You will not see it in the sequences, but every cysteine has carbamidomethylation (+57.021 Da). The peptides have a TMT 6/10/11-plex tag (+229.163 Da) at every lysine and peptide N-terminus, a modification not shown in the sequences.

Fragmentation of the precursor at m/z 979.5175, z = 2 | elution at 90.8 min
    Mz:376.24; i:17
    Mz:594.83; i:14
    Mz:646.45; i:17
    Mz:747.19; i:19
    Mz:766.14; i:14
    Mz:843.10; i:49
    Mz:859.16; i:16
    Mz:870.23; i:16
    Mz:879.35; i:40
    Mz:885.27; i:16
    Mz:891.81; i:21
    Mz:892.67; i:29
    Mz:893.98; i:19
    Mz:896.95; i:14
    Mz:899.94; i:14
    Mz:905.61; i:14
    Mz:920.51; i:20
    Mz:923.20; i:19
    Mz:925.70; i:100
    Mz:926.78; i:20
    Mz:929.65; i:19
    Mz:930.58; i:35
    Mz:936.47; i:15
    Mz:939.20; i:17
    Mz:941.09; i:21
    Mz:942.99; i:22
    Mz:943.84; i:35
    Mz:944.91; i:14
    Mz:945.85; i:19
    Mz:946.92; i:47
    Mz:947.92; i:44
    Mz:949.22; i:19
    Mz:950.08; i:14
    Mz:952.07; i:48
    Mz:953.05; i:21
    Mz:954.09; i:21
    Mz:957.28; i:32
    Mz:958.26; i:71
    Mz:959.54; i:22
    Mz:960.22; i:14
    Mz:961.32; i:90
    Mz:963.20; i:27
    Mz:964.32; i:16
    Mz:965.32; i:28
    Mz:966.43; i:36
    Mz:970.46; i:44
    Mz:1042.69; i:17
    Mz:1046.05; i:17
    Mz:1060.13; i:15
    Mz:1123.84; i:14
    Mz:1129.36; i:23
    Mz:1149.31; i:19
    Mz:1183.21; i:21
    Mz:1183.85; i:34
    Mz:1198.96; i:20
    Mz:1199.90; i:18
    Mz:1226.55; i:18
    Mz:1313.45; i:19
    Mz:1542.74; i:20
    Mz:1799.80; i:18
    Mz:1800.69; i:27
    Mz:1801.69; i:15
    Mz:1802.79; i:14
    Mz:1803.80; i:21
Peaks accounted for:
  376.24 y1 +K
  1226.55 y9
  1313.45 y10 +S
  1542.74 y12 +TQ
  970.46 p-H2O^2+
Putative peptide: WTQSSSSAFLEEK (0.90)
PTMs: only the fixed ones
Chemical formula: C82[13C]8H138N18[15N]2O28
Monoisotopic mass: 1957.0199 Da
Explained intensity: 7%
Backbone bonds with an ion: 4 of 12
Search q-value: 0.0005
Protein match: Sacsin (SACS, Q9NZJ4)
Protein positions: 3444-3456
Protein's organism: Homo sapiens
Neutral mass: 1957.020 Da
Stretches of unproven order: T2-Q3, S5-E12

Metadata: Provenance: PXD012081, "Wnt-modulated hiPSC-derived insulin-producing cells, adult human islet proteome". Organism(s): Homo sapiens. enzyme=trypsin. For these measurements the instrument was Orbitrap Fusion and fragmentation was done by CID. Fragment m/z values are accurate only to about 0.5.